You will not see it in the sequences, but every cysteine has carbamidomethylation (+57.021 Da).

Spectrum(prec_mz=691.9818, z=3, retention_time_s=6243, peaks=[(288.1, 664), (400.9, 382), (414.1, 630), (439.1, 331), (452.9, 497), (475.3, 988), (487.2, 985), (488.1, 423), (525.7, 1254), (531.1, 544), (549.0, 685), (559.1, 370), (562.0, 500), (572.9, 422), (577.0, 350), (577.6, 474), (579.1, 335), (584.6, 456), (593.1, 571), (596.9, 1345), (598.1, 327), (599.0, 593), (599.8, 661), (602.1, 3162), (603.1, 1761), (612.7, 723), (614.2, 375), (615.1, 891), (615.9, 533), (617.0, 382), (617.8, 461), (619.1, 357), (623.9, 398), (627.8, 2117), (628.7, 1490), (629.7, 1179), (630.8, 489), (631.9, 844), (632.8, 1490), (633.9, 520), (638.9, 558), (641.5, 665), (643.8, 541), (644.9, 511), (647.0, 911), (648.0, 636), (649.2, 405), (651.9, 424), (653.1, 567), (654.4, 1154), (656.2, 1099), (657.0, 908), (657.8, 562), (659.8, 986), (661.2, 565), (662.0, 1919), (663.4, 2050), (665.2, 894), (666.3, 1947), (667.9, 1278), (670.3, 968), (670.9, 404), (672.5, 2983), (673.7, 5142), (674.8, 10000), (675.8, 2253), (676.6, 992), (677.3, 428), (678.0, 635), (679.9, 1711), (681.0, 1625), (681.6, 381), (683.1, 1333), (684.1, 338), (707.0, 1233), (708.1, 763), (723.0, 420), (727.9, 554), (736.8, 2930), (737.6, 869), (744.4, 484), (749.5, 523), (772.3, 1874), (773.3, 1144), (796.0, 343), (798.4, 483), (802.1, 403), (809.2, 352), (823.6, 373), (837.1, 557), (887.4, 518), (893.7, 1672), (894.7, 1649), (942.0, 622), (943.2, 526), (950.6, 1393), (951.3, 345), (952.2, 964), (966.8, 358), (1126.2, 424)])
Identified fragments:
ion	m/z
y2 +LR	288.1
y4 +QA	487.2
y5 +D	602.1
y8 2+ +M(+15.99)LS	475.3
y9 2+ +T	525.7
y11 2+ +QF	663.4
y12 2+ +S	707.0
y13 2+ +M	772.3
b12 2+	736.8
b15 2+ +DQA	893.7
b16 2+ +L	950.6
b10-H2O 2+	627.8
y4 M+1	488.1
Ranking:
#1 (+42.01)-MEDLMSQFTM(+15.99)LSDQALR (0.99)
PTMs: acetylation on the N-terminus and oxidation on M10 | Formula: C86H140N22O31S3 | Calculated monoisotopic mass: 2072.9217 Da | Error: +0.9 ppm | Explained intensity: 21% | Bonds covered: 9 of 16 | Neutral mass: 2072.924 Da | Residues whose order the peaks leave open: M1-L4, Q7-F8, M10-S12, Q14-A15

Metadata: Protein cleavage by trypsin. The fragmentation method was CID. Fragment m/z values are accurate only to about 0.5.